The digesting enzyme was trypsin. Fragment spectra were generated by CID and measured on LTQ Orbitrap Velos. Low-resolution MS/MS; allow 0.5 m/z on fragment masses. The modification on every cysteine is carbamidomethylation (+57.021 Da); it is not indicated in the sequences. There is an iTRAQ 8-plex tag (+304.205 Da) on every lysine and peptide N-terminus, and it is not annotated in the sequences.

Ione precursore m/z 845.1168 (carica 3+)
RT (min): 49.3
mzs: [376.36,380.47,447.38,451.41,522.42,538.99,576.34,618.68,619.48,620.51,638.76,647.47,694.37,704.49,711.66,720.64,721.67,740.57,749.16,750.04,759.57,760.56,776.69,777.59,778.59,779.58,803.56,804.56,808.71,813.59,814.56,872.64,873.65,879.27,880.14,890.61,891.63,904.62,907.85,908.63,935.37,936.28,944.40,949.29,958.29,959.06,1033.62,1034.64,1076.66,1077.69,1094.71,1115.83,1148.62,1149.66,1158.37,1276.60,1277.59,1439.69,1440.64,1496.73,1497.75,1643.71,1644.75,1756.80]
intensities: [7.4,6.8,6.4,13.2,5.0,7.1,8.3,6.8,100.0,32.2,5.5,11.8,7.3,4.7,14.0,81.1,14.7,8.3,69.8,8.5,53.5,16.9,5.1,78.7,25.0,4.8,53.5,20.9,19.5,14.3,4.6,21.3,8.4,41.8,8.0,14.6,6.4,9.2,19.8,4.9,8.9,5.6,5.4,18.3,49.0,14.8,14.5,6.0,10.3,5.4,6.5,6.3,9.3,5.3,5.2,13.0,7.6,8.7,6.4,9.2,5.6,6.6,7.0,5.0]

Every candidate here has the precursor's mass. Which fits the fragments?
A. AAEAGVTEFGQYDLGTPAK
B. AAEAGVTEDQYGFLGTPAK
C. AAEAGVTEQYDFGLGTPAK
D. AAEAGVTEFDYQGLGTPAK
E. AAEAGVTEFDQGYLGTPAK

Chosen: B (AAEAGVTEDQYGFLGTPAK). Ion types: b and y; matched: 17 for A, 22 for B, 19 for C, 17 for D and 17 for E.

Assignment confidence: 0.99
Annotation: 619.48: y3 | 720.64: b11 2+ or y4 | 777.59: y5 | 749.16: b12 2+ | 759.57: y5-H2O | 803.56: b6 | 958.29: b16 2+ | 879.27: b14 2+ | 620.51: y3 13C | 778.59: y5 13C | 872.64: y6-H2O | 804.56: b6 13C | 907.85: b15 2+ | 949.29: b16-H2O 2+ | 890.61: y6 | 1033.62: b8 | 813.59: b13-H2O 2+ | 711.66: b11-H2O 2+ | 451.41: y1 | 1276.60: b10 | 647.47: b4 | 1076.66: y8-H2O | 1148.62: b9 | 1496.73: b12 | 904.62: b7 | 1439.69: b11 | 576.34: b3 | 1277.59: b10 13C | 376.36: b1 | 1094.71: y8 | 891.63: y6 13C | 447.38: b2 | 1440.64: b11 13C | 1034.64: b8 13C | 1497.75: b12 13C | 638.76: b10 2+ | 944.40: y15 2+ | 1149.66: b9 13C | 522.42: y2 | 704.49: b5